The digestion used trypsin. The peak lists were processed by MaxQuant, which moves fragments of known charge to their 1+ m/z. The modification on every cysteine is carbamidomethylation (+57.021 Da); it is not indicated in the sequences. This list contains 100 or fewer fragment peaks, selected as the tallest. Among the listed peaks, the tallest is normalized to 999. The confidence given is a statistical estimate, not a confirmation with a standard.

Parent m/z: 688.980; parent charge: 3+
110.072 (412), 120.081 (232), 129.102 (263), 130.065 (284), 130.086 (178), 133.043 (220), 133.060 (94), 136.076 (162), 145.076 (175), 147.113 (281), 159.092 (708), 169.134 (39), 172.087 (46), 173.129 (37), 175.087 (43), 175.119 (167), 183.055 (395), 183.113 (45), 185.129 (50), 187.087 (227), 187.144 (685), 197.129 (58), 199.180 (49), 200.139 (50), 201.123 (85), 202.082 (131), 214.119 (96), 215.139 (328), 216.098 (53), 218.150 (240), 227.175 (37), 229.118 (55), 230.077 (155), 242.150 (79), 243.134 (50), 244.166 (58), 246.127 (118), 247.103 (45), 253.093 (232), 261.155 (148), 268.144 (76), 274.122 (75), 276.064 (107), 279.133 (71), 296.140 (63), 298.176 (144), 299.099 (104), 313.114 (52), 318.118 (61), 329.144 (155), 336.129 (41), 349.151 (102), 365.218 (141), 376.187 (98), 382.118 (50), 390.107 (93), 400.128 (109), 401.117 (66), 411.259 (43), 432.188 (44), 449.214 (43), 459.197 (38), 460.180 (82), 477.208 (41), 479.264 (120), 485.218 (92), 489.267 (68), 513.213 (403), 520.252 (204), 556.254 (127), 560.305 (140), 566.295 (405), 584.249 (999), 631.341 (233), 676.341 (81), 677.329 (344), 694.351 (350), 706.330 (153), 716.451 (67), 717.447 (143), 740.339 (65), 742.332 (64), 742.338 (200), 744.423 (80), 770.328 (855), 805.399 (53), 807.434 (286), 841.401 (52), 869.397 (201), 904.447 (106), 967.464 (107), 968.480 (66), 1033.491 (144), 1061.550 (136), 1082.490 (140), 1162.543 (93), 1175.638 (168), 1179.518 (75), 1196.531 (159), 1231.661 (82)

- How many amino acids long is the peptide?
  Residues: 17.

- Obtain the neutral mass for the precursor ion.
  Multiplying (m/z − 1.00728) by 3 gives a neutral mass of 2063.918 Da.

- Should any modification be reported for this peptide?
  Yes, list oxidation on M3.

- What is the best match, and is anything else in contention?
  HDM[+15.9949]LAWVNDCLQSNFAK, very strong, 99%

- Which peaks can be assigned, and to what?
  147.113 (y1) | 218.150 (y2) | 365.218 (y3) | 183.113 (y3 2+) | 479.264 (y4) | 566.295 (y5) | 694.351 (y6) | 807.434 (y7) | 967.464 (y8) | 1082.490 (y9) | 1196.531 (y10) | 253.093 (b2) | 400.128 (b3) | 513.213 (b4) | 584.249 (b5) | 770.328 (b6) | 869.397 (b7) | 129.102 (y1-H2O) | 130.086 (y1-NH3) | 200.139 (y2-H2O) | 201.123 (y2-NH3) | 676.341 (y6-H2O) | 677.329 (y6-NH3) | 1179.518 (y10-NH3) | 336.129 (b3-CH4SO) | 382.118 (b3-H2O) | 449.214 (b4-CH4SO) | 520.252 (b5-CH4SO) | 706.330 (b6-CH4SO) | 805.399 (b7-CH4SO) | 485.218 (a4) | 556.254 (a5) | 742.332 (a6) | 841.401 (a7) | 185.129 (int(LA)) | 202.082 (int(SN)) | 214.119 (int(VN)) | 216.098 (int(QS)) | 230.077 (int(ND)) | 242.150 (int(LQ)) | 246.127 (int(CL-CO)) | 274.122 (int(CL)) | 276.064 (int(DC)) | 329.144 (int(VND)) | 349.151 (int(SNF)) | 390.107 (int(NDC)) | 477.208 (int(QSNF)) | 110.072 (H immonium) | 120.081 (F immonium) | 133.043 (C(cam) immonium) | 159.092 (W immonium)